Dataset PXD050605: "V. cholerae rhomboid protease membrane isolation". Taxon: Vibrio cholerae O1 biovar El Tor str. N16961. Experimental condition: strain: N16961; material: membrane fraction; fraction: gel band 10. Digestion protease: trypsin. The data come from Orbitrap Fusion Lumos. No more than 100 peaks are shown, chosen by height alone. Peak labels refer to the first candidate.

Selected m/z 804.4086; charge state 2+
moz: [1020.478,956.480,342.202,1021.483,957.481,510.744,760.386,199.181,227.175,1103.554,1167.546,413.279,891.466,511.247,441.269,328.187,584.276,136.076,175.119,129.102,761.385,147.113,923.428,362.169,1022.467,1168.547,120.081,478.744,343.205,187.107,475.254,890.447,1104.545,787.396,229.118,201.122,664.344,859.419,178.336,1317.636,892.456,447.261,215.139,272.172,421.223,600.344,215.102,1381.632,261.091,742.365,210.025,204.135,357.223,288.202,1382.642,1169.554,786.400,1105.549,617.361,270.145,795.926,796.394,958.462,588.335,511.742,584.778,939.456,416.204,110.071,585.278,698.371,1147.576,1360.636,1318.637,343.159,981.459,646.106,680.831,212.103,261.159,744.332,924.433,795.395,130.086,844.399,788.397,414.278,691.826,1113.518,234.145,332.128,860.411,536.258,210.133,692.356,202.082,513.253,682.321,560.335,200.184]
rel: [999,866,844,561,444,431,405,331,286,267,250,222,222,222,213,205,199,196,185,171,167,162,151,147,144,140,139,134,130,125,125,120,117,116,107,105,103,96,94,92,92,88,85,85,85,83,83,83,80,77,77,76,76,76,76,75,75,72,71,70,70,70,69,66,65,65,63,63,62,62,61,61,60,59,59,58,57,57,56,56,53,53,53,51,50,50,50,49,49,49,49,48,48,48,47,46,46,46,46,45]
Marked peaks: [(175.12, "y1"), (421.22, "y3"), (664.34, "y5"), (923.43, "y8"), (1020.48, "y9"), (510.74, "y9 2+"), (1167.55, "y10"), (584.28, "y10 2+"), (1381.63, "y12"), (227.18, "b2"), (342.20, "b3"), (441.27, "b4"), (588.34, "b5"), (357.22, "y3-CH4SO"), (600.34, "y5-CH4SO"), (956.48, "y9-CH4SO"), (478.74, "y9-CH4SO 2+"), (1103.55, "y10-CH4SO"), (1317.64, "y12-CH4SO"), (682.32, "y12-H2O 2+"), (199.18, "a2"), (413.28, "a4"), (328.19, "internal-IDV"), (362.17, "internal-DVF"), (475.25, "internal-IDVF"), (120.08, "immonium F"), (200.18, "a2 13C"), (343.21, "b3 13C"), (414.28, "a4 13C"), (511.25, "y9 2+ 13C"), (584.78, "y10 2+ 13C"), (585.28, "y10 2+ 13C2"), (924.43, "y8 13C"), (957.48, "y9-CH4SO 13C"), (1021.48, "y9 13C"), (1168.55, "y10 13C"), (1169.55, "y10 13C2"), (1318.64, "y12-CH4SO 13C"), (1382.64, "y12 13C")]
Peptide candidates:
  IIDVFPGSDKDM(ox)VR: 99%
Modified residues: oxidation on M12
Formula: C70H114N18O23S
Theoretical neutral mass: 1606.8025 Da
Matched intensity: 62%
Backbone bonds with an ion: 8 of 13
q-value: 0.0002
Protein: Twitching motility protein PilT (VC_0462, Q9KUQ3)
Species: Vibrio cholerae
Measured neutral mass: 1606.803 Da